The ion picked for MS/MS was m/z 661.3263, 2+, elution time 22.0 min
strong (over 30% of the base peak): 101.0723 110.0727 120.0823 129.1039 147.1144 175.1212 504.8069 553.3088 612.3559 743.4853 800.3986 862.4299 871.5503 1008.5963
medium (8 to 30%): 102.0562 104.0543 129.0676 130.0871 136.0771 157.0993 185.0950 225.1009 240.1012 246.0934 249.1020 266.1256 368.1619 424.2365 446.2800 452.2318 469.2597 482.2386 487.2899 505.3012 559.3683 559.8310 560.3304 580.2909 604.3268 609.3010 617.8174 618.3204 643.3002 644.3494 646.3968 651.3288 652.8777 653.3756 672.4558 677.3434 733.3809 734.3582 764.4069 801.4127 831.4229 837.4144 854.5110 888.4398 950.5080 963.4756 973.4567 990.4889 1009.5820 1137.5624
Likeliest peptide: SPFQEEEGSALK - 95%
Modifications: none
Monoisotopic mass: 1320.6198 Da
Precursor error: +13.8 ppm
Cleavages seen: 6 of 11
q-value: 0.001
Protein: Nestin (NES, P48681)
Residues: 1577-1588
Specificity: one end was not made by the enzyme
Order not fixed by the main ion series: E6-L11
Explained peaks: immonium Q = 101.0723; immonium E = 102.0562; immonium F = 120.0823; y1-18 = 129.1039; y1-17 = 130.0871; y1 = 147.1144; a2 = 157.0993; b2 = 185.0950; y11-17^2 = 609.3010; y11^2 = 617.8174; y11^2 iso1 = 618.3204; y7 = 733.3809; y8 = 862.4299; y9-17 = 973.4567; y9 = 990.4889; y10 = 1137.5624

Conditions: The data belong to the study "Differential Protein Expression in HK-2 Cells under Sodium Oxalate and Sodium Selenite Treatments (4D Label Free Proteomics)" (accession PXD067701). Sample origin: Homo sapiens. Conditions of this sample: strain: HK-2; material: cells; treatment: sodium oxalate. The peptides come from proteins digested with trypsin. Instrument used: Q Exactive. Fragmentation used: HCD.